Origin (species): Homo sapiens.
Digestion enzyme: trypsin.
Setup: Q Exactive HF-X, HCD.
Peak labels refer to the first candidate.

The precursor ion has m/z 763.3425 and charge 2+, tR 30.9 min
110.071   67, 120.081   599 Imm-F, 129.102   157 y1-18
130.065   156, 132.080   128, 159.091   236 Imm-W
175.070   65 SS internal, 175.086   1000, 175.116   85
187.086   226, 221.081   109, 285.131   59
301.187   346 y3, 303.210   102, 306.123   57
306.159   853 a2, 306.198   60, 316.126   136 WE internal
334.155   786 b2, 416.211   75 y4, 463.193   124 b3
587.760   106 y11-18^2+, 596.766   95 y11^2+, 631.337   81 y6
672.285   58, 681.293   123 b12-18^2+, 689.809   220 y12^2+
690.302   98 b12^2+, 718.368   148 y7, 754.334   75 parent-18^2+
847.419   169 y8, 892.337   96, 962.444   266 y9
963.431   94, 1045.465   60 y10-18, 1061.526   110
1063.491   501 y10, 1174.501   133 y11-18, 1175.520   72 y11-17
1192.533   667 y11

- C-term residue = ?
  Residue: lysine (K).

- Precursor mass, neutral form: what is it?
  (m/z − 1.00728) × 2 = 1524.670 Da.

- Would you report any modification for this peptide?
  No, nothing to report.

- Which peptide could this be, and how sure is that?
  * FWETDESSKDGPK	near certain, 99%

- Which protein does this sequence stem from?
  Pumilio homolog 1 (PUM1, Q14671), residues 152 to 164.

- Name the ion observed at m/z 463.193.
  The peak at m/z 463.193 is the ion b3, which here means the first 3 residues (FWE), charge 1+.